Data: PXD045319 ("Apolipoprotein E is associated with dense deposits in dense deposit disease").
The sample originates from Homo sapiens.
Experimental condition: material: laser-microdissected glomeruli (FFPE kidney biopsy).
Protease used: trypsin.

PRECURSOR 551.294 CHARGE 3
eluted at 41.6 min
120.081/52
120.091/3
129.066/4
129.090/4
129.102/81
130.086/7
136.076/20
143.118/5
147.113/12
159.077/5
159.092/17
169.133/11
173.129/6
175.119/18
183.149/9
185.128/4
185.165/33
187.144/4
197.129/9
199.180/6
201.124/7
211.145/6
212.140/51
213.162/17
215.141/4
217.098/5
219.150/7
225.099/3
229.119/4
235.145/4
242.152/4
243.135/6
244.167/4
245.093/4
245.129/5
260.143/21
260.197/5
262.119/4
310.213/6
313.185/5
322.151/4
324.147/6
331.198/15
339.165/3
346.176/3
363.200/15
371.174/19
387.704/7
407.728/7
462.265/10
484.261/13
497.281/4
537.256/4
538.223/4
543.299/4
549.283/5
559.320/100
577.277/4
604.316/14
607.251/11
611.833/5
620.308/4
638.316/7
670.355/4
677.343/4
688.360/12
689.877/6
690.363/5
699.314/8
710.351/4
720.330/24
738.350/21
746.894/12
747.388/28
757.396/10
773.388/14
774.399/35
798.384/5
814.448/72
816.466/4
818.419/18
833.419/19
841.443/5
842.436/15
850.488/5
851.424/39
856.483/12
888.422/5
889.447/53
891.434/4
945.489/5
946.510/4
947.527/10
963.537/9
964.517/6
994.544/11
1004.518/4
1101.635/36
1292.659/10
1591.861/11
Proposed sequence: EN[+0.9840]GVHSLIIEPVTSR (0.95)
Modified residues: deamidation on N2; Chemical formula: C71H118N20O25; Cleavages seen: 8 of 14; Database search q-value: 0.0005; From protein: Palladin (PALLD, Q8WX93)
Identified fragments:
559.320  y5
851.424  b8
720.330  b7-H2O
738.350  b7
833.419  b8-H2O
175.119  y1
363.200  y3
688.360  y6
607.251  b6-H2O
462.265  y4
964.517  b9
245.129  y2-NH3
670.355  y6-H2O
710.351  a7
538.223  b5
946.510  b9-H2O
346.176  y3-NH3